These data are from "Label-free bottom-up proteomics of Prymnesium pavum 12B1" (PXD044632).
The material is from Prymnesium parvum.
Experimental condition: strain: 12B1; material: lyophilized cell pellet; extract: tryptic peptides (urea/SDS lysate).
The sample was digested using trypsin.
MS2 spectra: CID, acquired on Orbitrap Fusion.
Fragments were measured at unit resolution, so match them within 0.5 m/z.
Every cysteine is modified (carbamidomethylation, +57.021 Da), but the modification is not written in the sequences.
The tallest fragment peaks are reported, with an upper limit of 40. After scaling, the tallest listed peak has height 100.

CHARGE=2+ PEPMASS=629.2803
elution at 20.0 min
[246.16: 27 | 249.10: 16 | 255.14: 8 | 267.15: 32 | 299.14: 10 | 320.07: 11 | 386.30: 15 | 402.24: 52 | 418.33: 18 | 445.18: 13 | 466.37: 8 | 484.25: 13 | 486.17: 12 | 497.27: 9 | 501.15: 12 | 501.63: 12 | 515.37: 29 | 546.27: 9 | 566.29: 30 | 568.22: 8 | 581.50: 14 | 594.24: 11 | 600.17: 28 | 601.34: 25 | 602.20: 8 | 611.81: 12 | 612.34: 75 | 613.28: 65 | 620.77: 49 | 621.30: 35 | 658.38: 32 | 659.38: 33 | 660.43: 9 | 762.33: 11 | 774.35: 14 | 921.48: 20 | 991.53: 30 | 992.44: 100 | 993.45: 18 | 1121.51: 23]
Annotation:
| m/z | ion |
|---|---|
| 386.30 | y3 +PNR |
| 601.34 | y5 +TN |
| 658.38 | y6 +G |
| 991.53 | y9 +AFD |
| 267.15 | b2 +HE |
| 600.17 | b5 +AFD |
| 249.10 | b2-H2O |
| 620.77 | parent-H2O²⁺ |
| 602.20 | y5 iso1 |
Potential peptides:
  HEAFDGTNPNR, probable
PTMs: none
Formula: C52H76N18O19
Calculated mass: 1256.5534 Da
Error: -5.9 ppm
Matched intensity: 25%
Backbone bonds with an ion: 4 of 10
Protein match: Aminopeptidase N (AB1Y20_007280, A0AB34IX24)
Protein positions: 807-817
Taxon: Prymnesium parvum
Measured neutral mass: 1256.546 Da
Order not fixed by the main ion series: H1-E2, A3-D5, T7-N8, P9-R11